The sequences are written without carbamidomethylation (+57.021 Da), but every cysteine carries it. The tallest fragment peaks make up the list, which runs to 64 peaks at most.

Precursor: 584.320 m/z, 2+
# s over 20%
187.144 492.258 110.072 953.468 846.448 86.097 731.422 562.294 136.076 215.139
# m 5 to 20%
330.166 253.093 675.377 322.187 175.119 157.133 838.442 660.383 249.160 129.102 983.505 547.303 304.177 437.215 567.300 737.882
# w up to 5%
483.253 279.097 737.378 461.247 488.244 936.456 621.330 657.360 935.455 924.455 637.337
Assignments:
  175.12 y1
  547.30 y4
  660.38 y5
  731.42 y6
  846.45 y7
  983.51 y8
  492.26 y8(2+)
  322.19 b3
  437.22 b4
  621.33 b6
  483.25 y8-H2O(2+)
  304.18 b3-H2O
  157.13 a2
  253.09 internal-HD
  86.10 imm. L/I
  110.07 imm. H
Match: ALHDALCVIR, probability 99%
Formula: C50H86N16O14S; Share of listed intensity explained: 53%; Cleavages seen: 6 of 9; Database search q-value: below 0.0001; Taxon: Caenorhabditis elegans; Measured neutral mass: 1166.625 Da; Order not shown by the fragments: A1-L2, C7-I9
Probably co-isolated: TIDYLTQTGR [z=2] - b2 215.14, b3 330.17, y4 461.25, y5 562.29, y6 675.38, y7 838.44, y8 953.47

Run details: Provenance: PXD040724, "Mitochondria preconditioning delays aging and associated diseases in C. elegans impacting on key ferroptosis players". The biological material was derived from Caenorhabditis elegans. Experimental condition: material: whole worms; extract: tryptic digest of worm lysate. The protease used was trypsin. These spectra were measured on Q Exactive.